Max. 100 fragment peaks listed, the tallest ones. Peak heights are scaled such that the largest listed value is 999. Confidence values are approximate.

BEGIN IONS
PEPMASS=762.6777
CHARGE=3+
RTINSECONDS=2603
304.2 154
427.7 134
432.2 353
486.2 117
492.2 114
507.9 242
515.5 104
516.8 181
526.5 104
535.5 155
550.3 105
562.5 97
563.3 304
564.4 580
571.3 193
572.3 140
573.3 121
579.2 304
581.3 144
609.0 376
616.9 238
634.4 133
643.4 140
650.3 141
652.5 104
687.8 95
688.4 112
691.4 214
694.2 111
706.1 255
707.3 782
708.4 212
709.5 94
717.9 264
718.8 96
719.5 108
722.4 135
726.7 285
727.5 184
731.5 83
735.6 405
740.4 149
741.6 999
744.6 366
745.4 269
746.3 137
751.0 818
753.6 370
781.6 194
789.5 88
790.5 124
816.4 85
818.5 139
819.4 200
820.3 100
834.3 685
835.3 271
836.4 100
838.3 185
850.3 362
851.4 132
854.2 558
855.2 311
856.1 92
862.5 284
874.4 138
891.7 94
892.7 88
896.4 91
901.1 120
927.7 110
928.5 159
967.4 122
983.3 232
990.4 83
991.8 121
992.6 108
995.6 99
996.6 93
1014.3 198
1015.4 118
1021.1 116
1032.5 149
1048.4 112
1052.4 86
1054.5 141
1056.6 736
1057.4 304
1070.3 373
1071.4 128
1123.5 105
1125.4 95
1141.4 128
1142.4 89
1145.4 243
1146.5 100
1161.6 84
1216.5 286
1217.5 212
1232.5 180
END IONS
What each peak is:
ion	m/z
y2 +ER	304.2
y3 +Q	432.2
y4 +M(+15.99)	579.2
y5 +A	650.3
y6 +G	707.3
y7 +M(+15.99)	854.2
y8 +E	983.3
y9 +S	1070.3
y10 +A	1141.4
y10++	571.3
y13++ +PTL	726.7
y16++ +GYQ	901.1
b5	486.2
b7 +GY	706.1
b8 +Q	834.3
b10 +PT	1032.5
b10++	516.8
b11 +L	1145.4
b12 +A	1216.5
b12++	609.0
b13++ +S	652.5
b19++	991.8
b20++ +E	1056.6
b11-H2O++	564.4
y6 isotope	708.4
b8 isotope	835.3
y7 isotope	855.2
y9 isotope	1071.4
y10 isotope	1142.4
b11 isotope	1146.5
b12 isotope	1217.5
Matches:
  MPSAVGYQPTLASEM(+15.99)GAM(+15.99)QER (prob. 0.99)
Chemical formula: C94H152N26O34S3
Monoisotopic mass: 2285.0126 Da
Precursor error: -0.6 ppm
Cleavages seen: 14 of 20
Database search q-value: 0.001
Observed mass: 2285.011 Da
Order not fixed by the main ion series: M1-V5, G6-Y7, P9-T10

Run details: The enzyme used for digestion was trypsin. Instrument: LTQ Orbitrap Velos (fragmentation by CID). MS2 resolution: low (0.5 m/z tolerance).